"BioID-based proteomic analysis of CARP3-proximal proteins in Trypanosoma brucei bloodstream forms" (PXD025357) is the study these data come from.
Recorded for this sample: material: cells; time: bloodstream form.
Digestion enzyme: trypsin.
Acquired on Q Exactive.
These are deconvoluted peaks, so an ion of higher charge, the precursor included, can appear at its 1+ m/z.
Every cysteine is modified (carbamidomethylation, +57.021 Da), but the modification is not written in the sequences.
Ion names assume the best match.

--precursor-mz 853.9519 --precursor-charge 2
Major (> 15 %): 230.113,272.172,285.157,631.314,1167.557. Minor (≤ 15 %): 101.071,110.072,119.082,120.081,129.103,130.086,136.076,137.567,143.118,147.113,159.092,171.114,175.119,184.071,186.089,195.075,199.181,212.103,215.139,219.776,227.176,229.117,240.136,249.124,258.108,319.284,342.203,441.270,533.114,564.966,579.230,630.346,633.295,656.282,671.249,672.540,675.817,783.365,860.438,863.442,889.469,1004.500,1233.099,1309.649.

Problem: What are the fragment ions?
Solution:
m/z 175.119: y1
m/z 630.346: y5
m/z 1004.500: y9
m/z 1167.557: y10
m/z 227.176: b2
m/z 342.203: b3
m/z 441.270: b4
m/z 889.469: b8
m/z 199.181: a2
m/z 136.076: immonium Y

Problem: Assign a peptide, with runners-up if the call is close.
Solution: ILDVVYN(deam)ATSNELVR
Estimated confidence: 98%

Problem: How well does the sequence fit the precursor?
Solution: The calculated m/z comes out at 853.9516, for an error of +0.3 ppm.

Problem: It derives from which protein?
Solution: 40S ribosomal protein S8 (Tb08.11J15.560, Q57YL6), residues 78 to 92.

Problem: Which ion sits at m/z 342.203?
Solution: The ion observed at m/z 342.203 is b3. It represents the first 3 residues (ILD), charge 1+.

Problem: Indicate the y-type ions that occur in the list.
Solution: y1, y5, y9 and y10.